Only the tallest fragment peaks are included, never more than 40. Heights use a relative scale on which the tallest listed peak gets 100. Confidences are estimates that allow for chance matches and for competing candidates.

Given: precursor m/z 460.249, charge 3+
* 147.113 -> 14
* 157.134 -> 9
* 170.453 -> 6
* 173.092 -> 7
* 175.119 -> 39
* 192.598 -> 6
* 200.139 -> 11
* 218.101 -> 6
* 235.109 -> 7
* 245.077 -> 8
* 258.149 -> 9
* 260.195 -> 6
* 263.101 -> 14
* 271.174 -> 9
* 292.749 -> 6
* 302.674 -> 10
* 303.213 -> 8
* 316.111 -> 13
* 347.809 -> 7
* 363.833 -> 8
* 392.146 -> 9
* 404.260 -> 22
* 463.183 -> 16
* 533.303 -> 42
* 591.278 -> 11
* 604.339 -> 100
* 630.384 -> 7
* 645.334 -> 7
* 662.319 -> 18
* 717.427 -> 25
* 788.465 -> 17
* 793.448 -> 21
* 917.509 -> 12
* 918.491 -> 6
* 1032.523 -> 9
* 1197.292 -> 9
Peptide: AKFDEAIAETKR, 0.99
PTMs: none
Molecular formula: C60H99N17O20
Explained intensity: 76%
Stretches of unproven order: A1-K2
Fragment matches: 175.12 -> y1+, 303.21 -> y2+, 404.26 -> y3+, 533.30 -> y4+, 604.34 -> y5+, 302.67 -> y5++, 717.43 -> y6+, 788.47 -> y7+, 917.51 -> y8+, 1032.52 -> y9+, 200.14 -> b2+, 591.28 -> b5+, 662.32 -> b6+, 258.15 -> y4-H2O++, 645.33 -> y11-H2O++, 235.11 -> internal-FD-CO, 245.08 -> internal-DE, 263.10 -> internal-FD, 316.11 -> internal-DEA, 392.15 -> internal-FDE, 463.18 -> internal-FDEA

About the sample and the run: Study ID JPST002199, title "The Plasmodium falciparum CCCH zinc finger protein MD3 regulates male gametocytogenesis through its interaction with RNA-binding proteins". Sample details: organism: Plasmodium falciparum. Proteolysis: trypsin. Acquired with HCD fragmentation.